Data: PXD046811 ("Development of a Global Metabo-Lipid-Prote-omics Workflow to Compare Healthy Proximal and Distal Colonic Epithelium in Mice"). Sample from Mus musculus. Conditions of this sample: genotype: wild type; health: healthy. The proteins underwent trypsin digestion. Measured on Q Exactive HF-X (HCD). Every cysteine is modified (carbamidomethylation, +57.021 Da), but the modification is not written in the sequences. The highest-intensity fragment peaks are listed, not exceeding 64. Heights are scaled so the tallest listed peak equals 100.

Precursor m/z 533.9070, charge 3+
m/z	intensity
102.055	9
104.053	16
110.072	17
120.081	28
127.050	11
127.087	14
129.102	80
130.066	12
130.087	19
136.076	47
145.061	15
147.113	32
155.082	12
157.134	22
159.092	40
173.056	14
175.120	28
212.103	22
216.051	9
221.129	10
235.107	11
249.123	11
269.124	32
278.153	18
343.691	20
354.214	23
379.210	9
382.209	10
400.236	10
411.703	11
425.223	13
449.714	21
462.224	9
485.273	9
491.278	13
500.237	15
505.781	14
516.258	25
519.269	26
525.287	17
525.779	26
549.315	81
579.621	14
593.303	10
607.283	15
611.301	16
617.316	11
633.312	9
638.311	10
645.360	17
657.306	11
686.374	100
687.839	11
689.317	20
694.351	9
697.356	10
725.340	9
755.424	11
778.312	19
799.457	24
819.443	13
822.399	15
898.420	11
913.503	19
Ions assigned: 147.113 (y1+) | 278.153 (y2+) | 425.223 (y3+) | 611.301 (y4+) | 725.340 (y5+) | 822.399 (y6+) | 411.703 (y6++) | 657.306 (y10++) | 173.056 (b2+) | 778.312 (b7+) | 129.102 (y1-H2O+) | 130.087 (y1-NH3+) | 145.061 (a2+) | 104.053 (imm M) | 120.081 (imm F) | 136.076 (imm Y) | 159.092 (imm W)
Interpretation: DGNYRGDPNWFMK
Estimated probability: 0.99
Could also be: none
Modifications: none | Precursor mass error: +3.5 ppm | Share of listed intensity explained: 32% | From protein: Transgelin (Tagln, P37804) | Organism: Mus musculus | Stretches of unproven order: D1-G2, Y4-D7